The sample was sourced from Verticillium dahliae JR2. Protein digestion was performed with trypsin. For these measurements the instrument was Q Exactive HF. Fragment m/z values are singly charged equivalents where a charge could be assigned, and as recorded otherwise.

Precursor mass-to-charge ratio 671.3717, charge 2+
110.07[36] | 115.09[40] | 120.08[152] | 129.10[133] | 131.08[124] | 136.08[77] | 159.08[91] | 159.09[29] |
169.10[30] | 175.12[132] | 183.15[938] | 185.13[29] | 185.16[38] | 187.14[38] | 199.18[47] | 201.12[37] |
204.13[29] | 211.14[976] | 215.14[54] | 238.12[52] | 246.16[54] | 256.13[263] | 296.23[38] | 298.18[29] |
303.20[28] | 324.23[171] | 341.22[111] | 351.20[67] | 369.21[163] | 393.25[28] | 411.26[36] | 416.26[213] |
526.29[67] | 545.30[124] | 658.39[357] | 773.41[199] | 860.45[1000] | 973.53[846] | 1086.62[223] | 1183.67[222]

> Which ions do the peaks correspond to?
| m/z | ion |
|---|---|
| 175.12 | y1 +R |
| 246.16 | y2 +A |
| 416.26 | y4 +GL |
| 545.30 | y5 +E |
| 658.39 | y6 +I |
| 773.41 | y7 +D |
| 860.45 | y8 +S |
| 973.53 | y9 +I |
| 1086.62 | y10 +L |
| 1183.67 | y11 +P |
| 159.08 | b2 +SA |
| 256.13 | b3 +P |
| 369.21 | b4 +L |
| 238.12 | b3-H2O |
| 351.20 | b4-H2O |
| 131.08 | a2 |
| 341.22 | a4 |
| 169.10 | AP internal |
| 183.15 | PL-CO internal |
| 185.13 | LA internal |
| 201.12 | IS internal |
| 211.14 | PL internal |
| 324.23 | PLI internal |
| 411.26 | PLIS internal |
| 526.29 | PLISD internal |

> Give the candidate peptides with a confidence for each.
SAPLISDIEGLAR - confident